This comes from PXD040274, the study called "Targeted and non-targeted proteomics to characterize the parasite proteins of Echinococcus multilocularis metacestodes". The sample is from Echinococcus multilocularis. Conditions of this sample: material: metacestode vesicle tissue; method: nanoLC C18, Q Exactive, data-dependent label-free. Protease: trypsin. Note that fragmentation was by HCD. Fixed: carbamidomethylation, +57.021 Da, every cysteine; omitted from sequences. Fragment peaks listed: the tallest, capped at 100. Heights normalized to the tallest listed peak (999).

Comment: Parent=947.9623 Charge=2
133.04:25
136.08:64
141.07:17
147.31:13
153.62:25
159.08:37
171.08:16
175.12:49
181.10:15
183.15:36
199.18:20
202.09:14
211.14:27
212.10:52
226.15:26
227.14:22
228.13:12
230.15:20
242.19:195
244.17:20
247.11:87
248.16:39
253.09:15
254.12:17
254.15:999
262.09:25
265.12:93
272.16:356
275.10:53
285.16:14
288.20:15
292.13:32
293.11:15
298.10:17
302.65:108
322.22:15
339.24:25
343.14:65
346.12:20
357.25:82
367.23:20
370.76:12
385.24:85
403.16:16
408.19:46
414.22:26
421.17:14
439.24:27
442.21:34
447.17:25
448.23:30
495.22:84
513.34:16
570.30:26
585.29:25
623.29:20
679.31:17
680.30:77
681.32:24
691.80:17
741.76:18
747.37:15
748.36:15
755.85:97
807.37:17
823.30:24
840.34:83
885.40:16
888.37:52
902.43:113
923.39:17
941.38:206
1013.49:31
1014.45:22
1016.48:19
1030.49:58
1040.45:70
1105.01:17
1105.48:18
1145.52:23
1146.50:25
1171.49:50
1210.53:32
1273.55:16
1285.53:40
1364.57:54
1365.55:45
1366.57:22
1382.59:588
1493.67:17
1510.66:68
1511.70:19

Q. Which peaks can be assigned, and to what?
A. 248.16 [y2+], 408.19 [y3+], 495.22 [y4+], 623.29 [y5+], 680.30 [y6+], 840.34 [y7+], 941.38 [y8+], 1040.45 [y9+], 1171.49 [y10+], 1285.53 [y11+], 1382.59 [y12+], 691.80 [y12++], 1510.66 [y13+], 755.85 [y13++], 159.08 [b2+], 272.16 [b3+], 385.24 [b4+], 513.34 [b5+], 230.15 [y2-H2O+], 823.30 [y7-NH3+], 1364.57 [y12-H2O+], 1365.55 [y12-NH3+], 1493.67 [y13-NH3+], 141.07 [b2-H2O+], 254.15 [b3-H2O+], 367.23 [b4-H2O+], 244.17 [a3+], 357.25 [a4+], 212.10 [int PN], 226.15 [int KP], 242.19 [int LK], 262.09 [int TC], 339.24 [int LKP], 343.14 [int PNM], 346.12 [int CGQ], 442.21 [int PNMV], 447.17 [int TCGQ], 133.04 [immonium C(cam)]

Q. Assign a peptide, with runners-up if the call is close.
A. GTLLKPNMVTCGQSCTK [confident]

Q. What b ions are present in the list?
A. b2, b3, b4 and b5.

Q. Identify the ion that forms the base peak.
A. The peak at m/z 254.15 is assigned to b3-H2O+, which represents the first 3 residues (GTL), charge 1+ after loss of water.

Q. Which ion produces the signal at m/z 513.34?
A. m/z 513.34 is b5+: the first 5 residues (GTLLK), charge 1+.

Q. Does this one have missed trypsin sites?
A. None were missed.